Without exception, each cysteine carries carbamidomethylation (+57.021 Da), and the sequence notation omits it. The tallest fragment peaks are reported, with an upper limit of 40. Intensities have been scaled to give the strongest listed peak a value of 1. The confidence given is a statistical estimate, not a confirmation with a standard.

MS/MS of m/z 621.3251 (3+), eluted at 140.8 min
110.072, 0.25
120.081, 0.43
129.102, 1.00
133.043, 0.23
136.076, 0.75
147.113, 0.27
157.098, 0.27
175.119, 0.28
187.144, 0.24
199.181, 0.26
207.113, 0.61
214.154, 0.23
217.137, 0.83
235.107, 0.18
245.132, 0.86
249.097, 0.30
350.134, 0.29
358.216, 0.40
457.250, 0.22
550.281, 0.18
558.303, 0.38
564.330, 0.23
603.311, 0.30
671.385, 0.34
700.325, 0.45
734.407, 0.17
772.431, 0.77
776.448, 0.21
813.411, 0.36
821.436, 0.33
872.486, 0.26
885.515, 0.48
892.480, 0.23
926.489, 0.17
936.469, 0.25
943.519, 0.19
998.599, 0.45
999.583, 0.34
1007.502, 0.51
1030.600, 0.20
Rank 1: GVAGAHGLLCLLSDHVDK
Match confidence: 90%
Mods: only the fixed ones
Calculated monoisotopic mass: 1860.9516 Da
Error: +1.0 ppm
Bond coverage: 7 of 17
Protein match: Glyoxylate reductase/hydroxypyruvate reductase (GRHPR, Q9UBQ7)
Protein positions: 48-65
Protein's organism: Homo sapiens
Order not fixed by the main ion series: G1-V2, A3-G7, S13-D17
Identified fragments: a2 129.102 | y6 700.325 | y7 813.411 | y1 147.113 | b2 157.098 | b10 936.469 | imm H 110.072 | imm C(cam) 133.043 | b9 776.448 | b7 550.281 | y8 926.489
Probably co-isolated: MILLTLTGQPR, charge 2, m/z 621.87; its peaks: y1 175.119 | b2 245.132 | b3 358.216 | y4 457.250 | y5 558.303 | y6 671.385 | y7 772.431 | y8 885.515 | y9 998.599

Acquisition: Species: Homo sapiens. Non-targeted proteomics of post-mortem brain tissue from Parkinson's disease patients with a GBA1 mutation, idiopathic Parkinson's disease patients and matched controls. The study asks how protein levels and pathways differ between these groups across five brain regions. The protease used was trypsin. The fragmentation method was HCD, and the measurements were made on Q Exactive HF.